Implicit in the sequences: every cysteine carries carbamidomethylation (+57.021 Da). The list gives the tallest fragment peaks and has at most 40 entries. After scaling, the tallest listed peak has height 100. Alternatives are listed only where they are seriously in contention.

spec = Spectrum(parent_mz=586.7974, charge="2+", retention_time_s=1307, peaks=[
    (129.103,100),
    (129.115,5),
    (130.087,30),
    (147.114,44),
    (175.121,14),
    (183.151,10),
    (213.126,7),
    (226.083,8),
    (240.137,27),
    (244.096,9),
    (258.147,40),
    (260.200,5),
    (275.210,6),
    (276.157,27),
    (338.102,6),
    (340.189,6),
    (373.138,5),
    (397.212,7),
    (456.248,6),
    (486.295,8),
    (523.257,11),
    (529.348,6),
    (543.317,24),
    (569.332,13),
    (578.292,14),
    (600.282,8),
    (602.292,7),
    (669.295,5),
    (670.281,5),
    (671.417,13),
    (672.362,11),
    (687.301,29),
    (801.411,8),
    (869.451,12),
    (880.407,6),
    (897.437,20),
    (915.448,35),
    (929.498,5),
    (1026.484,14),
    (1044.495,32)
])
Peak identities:
147.114 y1 +K
276.157 y2 +E
486.295 y4 +PI
543.317 y5 +G
672.362 y6 +E
801.411 y7 +E
915.448 y8 +N
1044.495 y9 +E
258.147 b2 +KE
687.301 b6
897.437 b8 +PI
1026.484 b9 +E
129.103 y1-H2O
130.087 y1-NH3
240.137 b2-H2O
669.295 b6-H2O
880.407 b8-NH3
226.083 int EN-H2O
244.096 int EN
340.189 int PIE
373.138 int ENE
397.212 int EGPI
Interpretation: KENEEGPIEK
Conf.: 0.99
Other possibilities: none
PTMs: none; Molecular formula: C49H81N13O20; Monoisotopic mass: 1171.5721 Da; Precursor mass error: +7.0 ppm; Explained intensity: 76%; Backbone bonds with an ion: 8 of 9; Protein: FK506-binding protein (FKBP45, Q4JI71); Position in protein: 279-288; Organism: Bombyx mori; Precursor neutral mass: 1171.580 Da; Order not shown by the fragments: P7-I8

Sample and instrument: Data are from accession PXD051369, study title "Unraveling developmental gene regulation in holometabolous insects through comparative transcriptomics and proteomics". The material is from Bombyx mori. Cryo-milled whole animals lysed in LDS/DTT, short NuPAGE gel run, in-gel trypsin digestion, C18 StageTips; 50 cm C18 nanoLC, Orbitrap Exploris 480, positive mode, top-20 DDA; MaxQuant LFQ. The sample: material: whole animal; time: egg, freshly laid (white); stage: egg. Digestion: trypsin. Fragmentation: HCD; instrument: Orbitrap Exploris 480.